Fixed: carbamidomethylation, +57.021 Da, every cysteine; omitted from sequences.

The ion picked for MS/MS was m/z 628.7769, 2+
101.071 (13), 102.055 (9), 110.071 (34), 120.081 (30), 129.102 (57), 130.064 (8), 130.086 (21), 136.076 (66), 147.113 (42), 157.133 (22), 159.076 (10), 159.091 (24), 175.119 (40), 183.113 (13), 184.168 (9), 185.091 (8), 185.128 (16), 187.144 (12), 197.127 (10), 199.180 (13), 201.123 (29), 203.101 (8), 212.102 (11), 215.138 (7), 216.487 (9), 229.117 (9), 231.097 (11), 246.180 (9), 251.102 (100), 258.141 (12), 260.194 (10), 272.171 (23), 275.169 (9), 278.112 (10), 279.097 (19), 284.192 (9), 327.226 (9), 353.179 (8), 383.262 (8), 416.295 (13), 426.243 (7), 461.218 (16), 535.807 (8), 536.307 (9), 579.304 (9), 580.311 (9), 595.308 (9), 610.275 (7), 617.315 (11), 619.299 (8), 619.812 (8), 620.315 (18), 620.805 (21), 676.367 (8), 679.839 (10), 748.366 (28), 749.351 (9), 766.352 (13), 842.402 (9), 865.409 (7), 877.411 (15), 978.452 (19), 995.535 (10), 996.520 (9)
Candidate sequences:
1. DYTEMNDLQK: 99%
Modifications: none; Calculated mass: 1255.5391 Da; Precursor error: +0.1 ppm; From protein: Glutathione peroxidase 1 (Gpx1, P11352); Residues: 53-62; Precursor neutral mass: 1255.539 Da; Stretches of unproven order: D1-Y2, N6-L8
Labelled peaks:
- imm. Q, 101.07
- imm. E, 102.06
- y1-H2O, 129.10
- y1-NH3, 130.09
- imm. Y, 136.08
- y1, 147.11
- a2, 251.10
- y2-NH3, 258.14
- y2, 275.17
- b2, 279.10
- y5, 617.32
- y6, 748.37
- y7, 877.41
- y8, 978.45

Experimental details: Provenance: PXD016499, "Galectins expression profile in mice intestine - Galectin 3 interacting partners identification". The sample material stems from Mus musculus. Recorded for this sample: strain: C57BL/6; material: jejunum enterocytes. Enzyme used for proteolysis: trypsin. Dissociation method: HCD.